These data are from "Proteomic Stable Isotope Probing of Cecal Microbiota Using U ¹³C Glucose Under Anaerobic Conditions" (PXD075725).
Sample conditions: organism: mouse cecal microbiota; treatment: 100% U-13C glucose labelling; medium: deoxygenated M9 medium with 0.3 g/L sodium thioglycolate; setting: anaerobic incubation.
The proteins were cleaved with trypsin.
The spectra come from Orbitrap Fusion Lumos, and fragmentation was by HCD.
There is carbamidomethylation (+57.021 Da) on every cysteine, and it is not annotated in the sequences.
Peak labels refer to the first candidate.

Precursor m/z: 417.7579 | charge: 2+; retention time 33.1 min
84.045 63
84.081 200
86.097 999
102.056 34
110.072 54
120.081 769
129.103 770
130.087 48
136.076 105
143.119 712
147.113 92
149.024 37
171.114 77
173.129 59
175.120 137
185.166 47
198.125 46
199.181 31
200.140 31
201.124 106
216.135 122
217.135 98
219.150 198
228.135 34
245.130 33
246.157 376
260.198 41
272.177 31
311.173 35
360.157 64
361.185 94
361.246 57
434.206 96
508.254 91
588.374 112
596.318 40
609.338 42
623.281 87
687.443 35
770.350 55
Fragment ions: 86.097 is imm(L/I) | 129.103 is y1-H2O+ | 120.081 is imm(F) | 84.081 is imm(K-NH3) | 219.150 is a2+ | 588.374 is y5+ | 361.185 is b3+ | 147.113 is y1+ | 361.246 is y3+ | 130.087 is y1-NH3+ | 260.198 is y2+ | 687.443 is y6+
Best candidate: FVNITLK
Posterior probability: 90%
Other candidates: none
Formula: C40H67N9O10 | Monoisotopic mass: 833.5011 Da | Precursor mass error: +0.2 ppm | Explained intensity: 55% | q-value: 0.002